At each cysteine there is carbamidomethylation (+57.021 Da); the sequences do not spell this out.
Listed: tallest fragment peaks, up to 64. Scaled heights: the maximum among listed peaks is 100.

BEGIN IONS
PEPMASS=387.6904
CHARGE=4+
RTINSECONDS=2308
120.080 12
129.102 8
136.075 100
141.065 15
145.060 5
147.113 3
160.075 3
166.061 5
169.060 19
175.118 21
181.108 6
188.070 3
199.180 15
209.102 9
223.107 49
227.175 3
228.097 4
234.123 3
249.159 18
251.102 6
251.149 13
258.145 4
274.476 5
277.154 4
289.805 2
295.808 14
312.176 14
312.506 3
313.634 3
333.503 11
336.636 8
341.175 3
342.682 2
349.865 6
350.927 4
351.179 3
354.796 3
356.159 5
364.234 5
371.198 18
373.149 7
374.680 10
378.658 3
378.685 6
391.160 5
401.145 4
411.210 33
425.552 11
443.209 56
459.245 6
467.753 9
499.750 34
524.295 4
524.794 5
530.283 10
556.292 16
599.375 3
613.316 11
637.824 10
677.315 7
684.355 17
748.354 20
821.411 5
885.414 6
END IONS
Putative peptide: EGSYIIHAM(+15.99)AFHR
Conf.: 0.99
Modifications: oxidation on M9; Precursor mass error: -1.7 ppm; Share of listed intensity explained: 84%; Protein match: Uncharacterized protein (NVIE_016730, A0A060HR06); Taxon: Nitrososphaera viennensis; Observed mass: 1546.732 Da; Residues the ladder does not order: E1-G2
Peak identities:
imm(Y) 136.075
y7^2 443.209
int SY-CO 223.107
y8^2 499.750
y7-CH4SO^2 411.210
y1 175.118
y6 748.354
b2-H2O 169.060
int YI-CO 249.159
y9^3 371.198
y6-CH4SO 684.355
y9^2 556.292
int II-CO 199.180
y2 312.176
y7^3 295.808
int IH 251.149
imm(F) 120.080
y10^3 425.552
y5-CH4SO 613.316
y8^3 333.503
y6^2 374.680
y10^2 637.824
y4 530.283
y8-CH4SO^2 467.753
int HA 209.102
y5 677.315
y3 459.245
y7 885.414
int HA-CO 181.108
int SY 251.102
int IIH 364.234
int GS 145.060
y9-CH4SO^2 13C 524.794
y7-CH4SO 821.411
y9-CH4SO^2 524.295
int YI 277.154
int II 227.175
y11^4 341.175
y6-CH4SO^2 342.682

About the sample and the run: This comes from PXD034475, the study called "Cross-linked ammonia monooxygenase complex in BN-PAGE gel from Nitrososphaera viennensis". Sample species: Nitrososphaera viennensis EN76. Experimental condition: strain: EN76; material: membrane protein complex (ammonia monooxygenase band); treatment: DSSO cross-linking; medium: freshwater medium with ammonium chloride and pyruvate, continuous culture; extract: DDM membrane extract, BN-PAGE band 7. Cleavage enzyme: trypsin. These are HCD spectra acquired on Q Exactive HF.